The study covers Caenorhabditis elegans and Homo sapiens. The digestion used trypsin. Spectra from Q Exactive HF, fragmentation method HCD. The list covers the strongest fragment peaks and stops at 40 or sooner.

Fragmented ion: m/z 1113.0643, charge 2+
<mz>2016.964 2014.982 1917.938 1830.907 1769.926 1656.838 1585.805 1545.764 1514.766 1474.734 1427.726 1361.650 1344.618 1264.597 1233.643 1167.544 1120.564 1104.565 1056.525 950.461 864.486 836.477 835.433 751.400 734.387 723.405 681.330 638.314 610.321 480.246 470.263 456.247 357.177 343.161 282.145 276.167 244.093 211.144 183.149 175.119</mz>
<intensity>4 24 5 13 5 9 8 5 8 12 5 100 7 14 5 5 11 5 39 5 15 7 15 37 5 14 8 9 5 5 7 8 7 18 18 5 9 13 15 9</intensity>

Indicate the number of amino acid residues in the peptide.
It contains 20 residues.

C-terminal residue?
Arginine [R].

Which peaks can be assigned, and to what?
175.12 y1, 276.17 y2, 1167.54 y9, 1264.60 y10, 1361.65 y11, 681.33 y11 2+, 1474.73 y12, 1545.76 y13, 1830.91 y16, 1917.94 y17, 2014.98 y18, 1056.53 y19 2+, 211.14 b2, 751.40 b8, 864.49 b9, 1344.62 y11-NH3, 950.46 y17-H2O 2+, 183.15 a2, 723.41 a8, 244.09 NE internal, 282.15 PPS internal, 357.18 PTSA internal, 470.26 PTSAL internal, 480.25 PPSPT internal

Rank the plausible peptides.
IPPSPTSALPPPQFFNEETR [confident, 99%]

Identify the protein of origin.
ZZ-type domain-containing protein (sqst-1, Q22436, Caenorhabditis elegans), residues 313 to 332.